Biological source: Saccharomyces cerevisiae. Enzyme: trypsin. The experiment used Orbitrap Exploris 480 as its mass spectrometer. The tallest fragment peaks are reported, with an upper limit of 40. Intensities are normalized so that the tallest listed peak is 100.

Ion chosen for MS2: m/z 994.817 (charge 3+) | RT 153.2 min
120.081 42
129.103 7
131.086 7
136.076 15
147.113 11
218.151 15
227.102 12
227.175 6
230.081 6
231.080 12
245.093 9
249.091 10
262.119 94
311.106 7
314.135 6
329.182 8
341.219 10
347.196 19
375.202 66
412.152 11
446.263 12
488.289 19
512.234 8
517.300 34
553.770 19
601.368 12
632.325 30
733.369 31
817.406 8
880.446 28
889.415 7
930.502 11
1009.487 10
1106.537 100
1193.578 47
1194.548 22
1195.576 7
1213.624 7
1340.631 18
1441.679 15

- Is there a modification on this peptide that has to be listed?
  Yes. Modification entry: oxidation on M13 and deamidation on N21.

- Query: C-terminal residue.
  Lysine [K].

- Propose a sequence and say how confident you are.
  FNILLDDVSITYM(ox)TFSPEFTN(deam)AVEAK
P(correct): 99%
Lower-ranked matches: none found

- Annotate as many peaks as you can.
  120.08 Imm-F | 129.10 y1-H2O | 136.08 Imm-Y | 147.11 y1 | 218.15 y2 | 227.10 internal PE | 227.18 internal IL | 231.08 internal M(ox)T-H2O | 245.09 b2-NH3 | 249.09 internal M(ox)T | 262.12 b2 | 311.11 internal YM(ox) | 314.14 internal SPE | 329.18 y3-H2O | 341.22 internal NIL | 347.20 y3 | 375.20 b3 | 412.15 internal TYM(ox) | 446.26 y4 | 488.29 b4 | 517.30 y5 | 553.77 y10++ | 601.37 b5 | 632.33 y6 | 733.37 y7 | 880.45 y8 | 930.50 b8 | 1009.49 y9 | 1106.54 y10 | 1193.58 y11 | 1340.63 y12 | 1441.68 y13

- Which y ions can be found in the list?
  y1, y2, y3, y4, y5, y6, y7, y8, y9, y10, y11, y12 and y13.